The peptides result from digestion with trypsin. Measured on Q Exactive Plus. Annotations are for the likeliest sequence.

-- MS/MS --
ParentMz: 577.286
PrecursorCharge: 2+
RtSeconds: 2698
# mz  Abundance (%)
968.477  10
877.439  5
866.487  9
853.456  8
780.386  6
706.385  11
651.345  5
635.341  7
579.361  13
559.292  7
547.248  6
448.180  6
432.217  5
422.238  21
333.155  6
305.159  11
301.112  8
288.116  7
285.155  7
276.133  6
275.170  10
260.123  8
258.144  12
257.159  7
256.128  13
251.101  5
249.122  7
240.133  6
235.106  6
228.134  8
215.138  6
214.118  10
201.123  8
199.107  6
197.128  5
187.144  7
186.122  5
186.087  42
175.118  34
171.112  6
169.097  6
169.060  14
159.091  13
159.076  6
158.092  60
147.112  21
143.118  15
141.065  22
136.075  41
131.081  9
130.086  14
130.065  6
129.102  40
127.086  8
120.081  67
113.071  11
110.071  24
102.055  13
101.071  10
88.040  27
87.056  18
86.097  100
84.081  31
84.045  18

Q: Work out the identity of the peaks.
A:
147.112  y1
275.170  y2
422.238  y3
706.385  y6
853.456  y7
968.477  y8
186.087  b2
301.112  b3
448.180  b4
129.102  y1-H2O
130.086  y1-NH3
257.159  y2-H2O
258.144  y2-NH3
169.060  b2-NH3
87.056  a1
158.092  a2
285.155  int(ANV)
333.155  int(FAN)
84.045  Imm-Q-NH3
84.081  Imm-K-NH3
88.040  Imm-D
101.071  Imm-Q
120.081  Imm-F

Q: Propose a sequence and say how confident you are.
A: NADFANVFQK, probability 99%

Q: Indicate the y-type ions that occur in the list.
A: y1, y2, y3, y6, y7 and y8.